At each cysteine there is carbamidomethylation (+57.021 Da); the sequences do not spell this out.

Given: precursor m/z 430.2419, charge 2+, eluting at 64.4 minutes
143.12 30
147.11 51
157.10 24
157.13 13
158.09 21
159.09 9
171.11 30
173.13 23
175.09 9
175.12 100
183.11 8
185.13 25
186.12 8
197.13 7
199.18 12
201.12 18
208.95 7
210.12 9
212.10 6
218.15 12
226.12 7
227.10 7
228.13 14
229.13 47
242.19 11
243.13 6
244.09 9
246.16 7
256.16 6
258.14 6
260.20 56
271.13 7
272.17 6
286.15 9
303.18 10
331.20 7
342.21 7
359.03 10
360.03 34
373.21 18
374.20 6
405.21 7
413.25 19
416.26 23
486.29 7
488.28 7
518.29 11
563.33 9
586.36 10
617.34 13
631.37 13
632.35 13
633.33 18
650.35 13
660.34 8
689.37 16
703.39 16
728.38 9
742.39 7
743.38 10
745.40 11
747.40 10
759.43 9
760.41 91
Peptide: VGAS[-18.0106]FLQR
Conf.: good
PTMs: dehydration on S4 | Calculated mass: 858.4712 Da | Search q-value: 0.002 | Residues whose order the peaks leave open: none
Interpreted peaks: 175.12 = y1, 760.41 = y7, 157.10 = b2, 416.26 = y3, 158.09 = y1-NH3, 703.39 = y6, 228.13 = b3, 632.35 = y5, 303.18 = y2, 743.38 = y7-NH3, 286.15 = y2-NH3, 563.33 = y4, 210.12 = b3-H2O, 742.39 = y7-H2O

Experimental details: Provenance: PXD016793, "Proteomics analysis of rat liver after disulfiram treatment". The sample derives from Rattus norvegicus. Conditions of this sample: strain: Sprague-Dawley; material: liver; treatment: disulfiram; dose: 100 mg/kg body weight; medium: standard diet; time: 12 weeks. Protease used: trypsin. Instrument used: Q Exactive. Fragmentation used: HCD.